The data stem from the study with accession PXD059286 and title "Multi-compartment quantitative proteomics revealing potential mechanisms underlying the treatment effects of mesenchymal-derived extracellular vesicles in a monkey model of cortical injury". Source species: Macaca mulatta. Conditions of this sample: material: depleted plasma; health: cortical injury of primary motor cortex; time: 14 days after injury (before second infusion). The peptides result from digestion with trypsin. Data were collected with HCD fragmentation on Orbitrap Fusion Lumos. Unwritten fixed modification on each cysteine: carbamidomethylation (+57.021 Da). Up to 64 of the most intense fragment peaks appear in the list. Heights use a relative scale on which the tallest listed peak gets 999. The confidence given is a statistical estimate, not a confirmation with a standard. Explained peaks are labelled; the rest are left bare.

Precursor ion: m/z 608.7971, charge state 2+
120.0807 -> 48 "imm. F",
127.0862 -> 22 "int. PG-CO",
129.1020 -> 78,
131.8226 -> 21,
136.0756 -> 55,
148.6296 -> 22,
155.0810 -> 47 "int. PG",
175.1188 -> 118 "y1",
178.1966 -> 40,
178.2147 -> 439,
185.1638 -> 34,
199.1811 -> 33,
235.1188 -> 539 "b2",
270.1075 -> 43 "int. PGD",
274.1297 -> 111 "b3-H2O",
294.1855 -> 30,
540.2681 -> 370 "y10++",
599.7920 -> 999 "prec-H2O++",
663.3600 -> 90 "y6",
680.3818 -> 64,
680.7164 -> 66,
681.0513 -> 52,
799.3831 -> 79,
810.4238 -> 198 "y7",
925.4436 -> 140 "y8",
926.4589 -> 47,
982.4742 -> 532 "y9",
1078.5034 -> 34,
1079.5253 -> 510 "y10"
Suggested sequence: HPGDFGNFAVR (prob. 99%)
Formula: C55H77N17O15
Theoretical neutral mass: 1215.5785 Da
Share of listed intensity explained: 77%
Protein's organism: Macaca mulatta